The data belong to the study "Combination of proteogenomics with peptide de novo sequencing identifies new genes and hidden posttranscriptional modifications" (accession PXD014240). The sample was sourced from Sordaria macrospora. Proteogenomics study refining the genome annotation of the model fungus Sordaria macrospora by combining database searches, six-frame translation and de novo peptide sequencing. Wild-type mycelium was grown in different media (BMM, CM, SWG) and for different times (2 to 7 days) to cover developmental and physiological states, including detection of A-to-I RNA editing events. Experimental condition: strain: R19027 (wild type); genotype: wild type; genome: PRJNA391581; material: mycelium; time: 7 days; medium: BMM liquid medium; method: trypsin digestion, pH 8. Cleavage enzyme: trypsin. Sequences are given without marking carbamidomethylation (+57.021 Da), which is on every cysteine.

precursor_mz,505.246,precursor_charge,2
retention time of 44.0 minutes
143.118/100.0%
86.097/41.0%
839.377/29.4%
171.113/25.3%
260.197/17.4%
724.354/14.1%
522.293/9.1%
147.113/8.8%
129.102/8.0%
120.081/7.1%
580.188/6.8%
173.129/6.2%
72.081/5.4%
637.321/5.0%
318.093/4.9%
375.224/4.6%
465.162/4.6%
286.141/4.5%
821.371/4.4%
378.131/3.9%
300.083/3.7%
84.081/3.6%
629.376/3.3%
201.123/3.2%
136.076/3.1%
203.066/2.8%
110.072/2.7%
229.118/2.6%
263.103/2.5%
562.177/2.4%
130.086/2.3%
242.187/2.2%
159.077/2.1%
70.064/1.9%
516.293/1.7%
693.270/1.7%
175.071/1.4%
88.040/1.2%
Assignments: 147.113 is y1 +K, 260.197 is y2 +L, 375.224 is y3 +D, 522.293 is y4 +F, 637.321 is y5 +D, 724.354 is y6 +S, 839.377 is y7 +D, 171.113 is b2 +GL, 286.141 is b3 +D, 129.102 is y1-H2O, 130.086 is y1-NH3, 242.187 is y2-H2O, 821.371 is y7-H2O, 143.118 is a2, 175.071 is internal-DS-CO, 201.123 is internal-LD-CO, 203.066 is internal-DS, 229.118 is internal-LD, 263.103 is internal-DF, 300.083 is internal-DSD-H2O, 318.093 is internal-DSD, 378.131 is internal-DFD, 465.162 is internal-DSDF, 84.081 is imm(K-NH3), 86.097 is imm(L/I), 88.040 is imm(D), 120.081 is imm(F)
Best candidate: GLDSDFDLK
Confidence: 99%
Modifications: none
Elemental formula: C44H68N10O17
Matched intensity: 90%
Bond coverage: 7 of 8
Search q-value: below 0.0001
Source protein: Major facilitator superfamily (MFS) profile domain-containing protein (SMACR_01547, A0A8S8ZWU5)
Protein's organism: Sordaria macrospora
Measured neutral mass: 1008.477 Da
Residues the ladder does not order: G1-L2